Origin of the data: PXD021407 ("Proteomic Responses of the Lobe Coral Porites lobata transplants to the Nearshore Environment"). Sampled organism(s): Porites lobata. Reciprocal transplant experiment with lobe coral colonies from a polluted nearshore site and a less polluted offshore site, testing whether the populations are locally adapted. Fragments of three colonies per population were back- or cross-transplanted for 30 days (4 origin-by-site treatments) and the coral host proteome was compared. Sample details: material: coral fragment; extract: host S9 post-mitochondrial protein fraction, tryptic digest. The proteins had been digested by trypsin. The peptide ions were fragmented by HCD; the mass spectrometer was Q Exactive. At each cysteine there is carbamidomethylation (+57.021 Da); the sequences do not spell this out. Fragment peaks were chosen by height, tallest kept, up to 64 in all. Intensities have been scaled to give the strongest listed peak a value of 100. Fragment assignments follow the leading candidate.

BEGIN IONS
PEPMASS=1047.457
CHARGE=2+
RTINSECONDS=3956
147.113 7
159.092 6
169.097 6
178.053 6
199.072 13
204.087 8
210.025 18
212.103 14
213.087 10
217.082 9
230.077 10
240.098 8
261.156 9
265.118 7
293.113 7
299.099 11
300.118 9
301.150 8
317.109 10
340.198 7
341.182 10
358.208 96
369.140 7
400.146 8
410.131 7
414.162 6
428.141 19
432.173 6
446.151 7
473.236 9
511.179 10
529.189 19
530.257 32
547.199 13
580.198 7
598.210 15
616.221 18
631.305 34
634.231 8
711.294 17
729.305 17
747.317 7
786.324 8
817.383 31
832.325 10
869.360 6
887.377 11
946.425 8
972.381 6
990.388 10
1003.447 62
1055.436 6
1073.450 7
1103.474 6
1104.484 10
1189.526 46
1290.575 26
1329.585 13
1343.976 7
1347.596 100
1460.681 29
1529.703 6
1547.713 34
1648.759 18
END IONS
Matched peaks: 147.11 = y1 | 261.16 = y2 | 358.21 = y3 | 473.24 = y4 | 530.26 = y5 | 631.31 = y6 | 817.38 = y7 | 946.43 = y8 | 1003.45 = y9 | 1189.53 = y10 | 1290.58 = y11 | 1347.60 = y12 | 1460.68 = y13 | 1547.71 = y14 | 1648.76 = y15 | 230.08 = b3 | 317.11 = b4 | 446.15 = b5 | 547.20 = b6 | 634.23 = b7 | 747.32 = b8 | 340.20 = y3-H2O | 341.18 = y3-NH3 | 1329.59 = y12-H2O | 1529.70 = y14-H2O | 299.10 = b4-H2O | 428.14 = b5-H2O | 529.19 = b6-H2O | 616.22 = b7-H2O | 729.31 = b8-H2O | 786.32 = b9-H2O | 887.38 = b10-H2O | 1073.45 = b11-H2O | 199.07 = int(SE-H2O) | 212.10 = int(PN) | 213.09 = int(DP) | 217.08 = int(SE) | 159.09 = imm. W
Peptide: DGGSETSLGTWGEWTGDPNK - 0.99
Modified residues: none | Molecular formula: C89H128N24O35 | Backbone bonds with an ion: 17 of 19 | Stretches of unproven order: D1-G3